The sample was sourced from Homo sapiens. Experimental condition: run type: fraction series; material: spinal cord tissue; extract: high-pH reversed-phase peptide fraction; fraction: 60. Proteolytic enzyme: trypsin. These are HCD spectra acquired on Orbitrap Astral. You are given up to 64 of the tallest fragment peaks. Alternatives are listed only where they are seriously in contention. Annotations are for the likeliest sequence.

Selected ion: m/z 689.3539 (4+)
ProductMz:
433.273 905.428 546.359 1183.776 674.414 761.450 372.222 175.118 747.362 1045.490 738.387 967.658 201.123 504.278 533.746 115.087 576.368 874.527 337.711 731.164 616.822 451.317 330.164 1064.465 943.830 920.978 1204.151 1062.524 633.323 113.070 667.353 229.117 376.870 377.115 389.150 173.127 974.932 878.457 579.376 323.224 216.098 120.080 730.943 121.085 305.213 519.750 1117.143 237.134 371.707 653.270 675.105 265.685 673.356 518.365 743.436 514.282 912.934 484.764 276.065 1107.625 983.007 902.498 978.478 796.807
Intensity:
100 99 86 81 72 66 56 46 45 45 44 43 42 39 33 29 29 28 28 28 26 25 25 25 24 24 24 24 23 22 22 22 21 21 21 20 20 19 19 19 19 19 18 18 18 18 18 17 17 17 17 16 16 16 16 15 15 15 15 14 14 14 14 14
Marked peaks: 175.118 [y(1) +R], 504.278 [y(4) +SLE], 633.323 [y(5) +E], 747.362 [y(6) +N], 905.428 [y(8) +GT], 1062.524 [y(9) +R(+0.98)], 433.273 [b(1) +(+304.21)-Q], 546.359 [b(2) +L], 674.414 [b(3) +Q], 761.450 [b(4) +S], 874.527 [b(5) +L], 1045.490 [y(9)-NH3], 743.436 [b(4)-H2O], 518.365 [a(2)], 330.164 [int LES], 377.115 [int TC(+57.02)D], 389.150 [int C(+57.02)DL], 305.213 [cleaved tag]
Match: (+304.21)-QLQSLTC(+57.02)DLESLR(+0.98)GTNESLER
Confidence: 0.90
Chemical formula: C107[13C]7H193N31[15N]2O43S; Monoisotopic mass: 2753.3826 Da; Taxon: Homo sapiens; Residues whose order the peaks leave open: T6-L12, G14-T15, S18-E20